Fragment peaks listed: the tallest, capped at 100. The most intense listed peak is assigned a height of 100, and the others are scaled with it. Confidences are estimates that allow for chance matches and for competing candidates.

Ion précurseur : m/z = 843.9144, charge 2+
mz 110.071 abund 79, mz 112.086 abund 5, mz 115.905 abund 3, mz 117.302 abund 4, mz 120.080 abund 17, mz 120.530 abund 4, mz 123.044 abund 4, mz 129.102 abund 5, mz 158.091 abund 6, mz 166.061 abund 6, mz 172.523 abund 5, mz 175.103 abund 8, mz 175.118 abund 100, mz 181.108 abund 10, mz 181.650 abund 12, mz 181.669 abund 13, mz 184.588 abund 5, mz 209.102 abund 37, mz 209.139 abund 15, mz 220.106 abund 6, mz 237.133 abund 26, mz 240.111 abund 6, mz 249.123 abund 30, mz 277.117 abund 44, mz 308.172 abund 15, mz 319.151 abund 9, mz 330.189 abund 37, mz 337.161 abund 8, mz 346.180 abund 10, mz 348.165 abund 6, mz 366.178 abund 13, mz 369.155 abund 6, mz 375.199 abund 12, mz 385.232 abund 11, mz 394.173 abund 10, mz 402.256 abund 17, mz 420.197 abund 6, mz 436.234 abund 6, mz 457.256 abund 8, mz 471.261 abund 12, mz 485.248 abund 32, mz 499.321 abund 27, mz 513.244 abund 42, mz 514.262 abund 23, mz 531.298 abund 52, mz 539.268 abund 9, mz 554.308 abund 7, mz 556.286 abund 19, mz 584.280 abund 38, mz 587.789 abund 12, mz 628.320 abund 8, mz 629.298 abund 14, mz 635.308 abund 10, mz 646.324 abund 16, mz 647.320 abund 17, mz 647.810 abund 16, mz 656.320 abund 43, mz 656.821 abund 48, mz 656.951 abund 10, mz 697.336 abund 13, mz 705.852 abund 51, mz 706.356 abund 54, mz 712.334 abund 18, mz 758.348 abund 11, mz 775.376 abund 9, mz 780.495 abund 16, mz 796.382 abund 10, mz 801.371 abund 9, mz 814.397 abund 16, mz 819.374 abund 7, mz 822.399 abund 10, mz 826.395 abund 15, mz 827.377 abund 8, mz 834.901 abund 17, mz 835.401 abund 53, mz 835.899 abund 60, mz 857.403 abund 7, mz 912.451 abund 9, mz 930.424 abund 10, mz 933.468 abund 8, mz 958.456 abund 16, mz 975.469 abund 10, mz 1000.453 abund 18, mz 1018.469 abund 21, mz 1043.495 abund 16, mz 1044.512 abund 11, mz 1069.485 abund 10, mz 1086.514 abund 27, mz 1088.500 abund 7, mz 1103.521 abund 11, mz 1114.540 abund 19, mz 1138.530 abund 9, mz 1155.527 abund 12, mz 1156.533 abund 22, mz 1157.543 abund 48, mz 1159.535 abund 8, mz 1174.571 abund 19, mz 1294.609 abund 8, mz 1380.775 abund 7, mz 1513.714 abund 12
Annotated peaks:
m/z 175.118: y1 +R
m/z 402.256: y3 +AR
m/z 531.298: y4 +E
m/z 646.324: y5 +D
m/z 975.469: y8 +TVE
m/z 1174.571: y10 +AQ
m/z 587.789: y10^2
m/z 656.320: y11^2 +H
m/z 705.852: y12^2 +V
m/z 277.117: b2 +FE
m/z 513.244: b4 +VH
m/z 584.280: b5 +A
m/z 712.334: b6 +Q
m/z 912.451: b8 +TV
m/z 1156.533: b10 +ED
m/z 158.091: y1-NH3
m/z 385.232: y3-NH3
m/z 628.320: y5-H2O
m/z 629.298: y5-NH3
m/z 758.348: y6-NH3
m/z 857.403: y7-NH3
m/z 958.456: y8-NH3
m/z 1086.514: y9-NH3
m/z 1157.543: y10-NH3
m/z 1294.609: y11-NH3
m/z 647.320: y11-H2O^2
m/z 647.810: y11-NH3^2
m/z 697.336: y12-NH3^2
m/z 249.123: a2
m/z 485.248: a4
m/z 556.286: a5
m/z 834.901: precursor-H2O^2
m/z 835.401: precursor-NH3^2
m/z 181.108: int HA-CO
m/z 209.102: int HA
m/z 209.139: int VH-CO
m/z 237.133: int VH
m/z 308.172: int VHA
m/z 337.161: int HAQ
m/z 348.165: int EVH-H2O
m/z 366.178: int EVH
m/z 110.071: Imm-H
m/z 112.086: Imm-R-NH3
m/z 120.080: Imm-F
m/z 656.821: y11^2 M+1
m/z 706.356: y12^2 M+1
m/z 835.899: precursor-NH3^2 M+1
Hits:
#1 FEVHAQTVEDEARR (0.99)
Modified residues: none
Calculated mass: 1685.8121 Da
Mass error: +1.2 ppm
Explained intensity: 69%
Bonds covered: 10 of 13
Measured neutral mass: 1685.814 Da

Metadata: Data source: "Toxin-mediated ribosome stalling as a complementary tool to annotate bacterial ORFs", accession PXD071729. The specimen is from Mycobacterium tuberculosis H37Rv. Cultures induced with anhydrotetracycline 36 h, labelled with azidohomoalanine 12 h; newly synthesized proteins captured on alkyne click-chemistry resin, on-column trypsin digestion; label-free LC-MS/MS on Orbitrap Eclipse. Cleavage enzyme: trypsin. Run on Orbitrap Eclipse.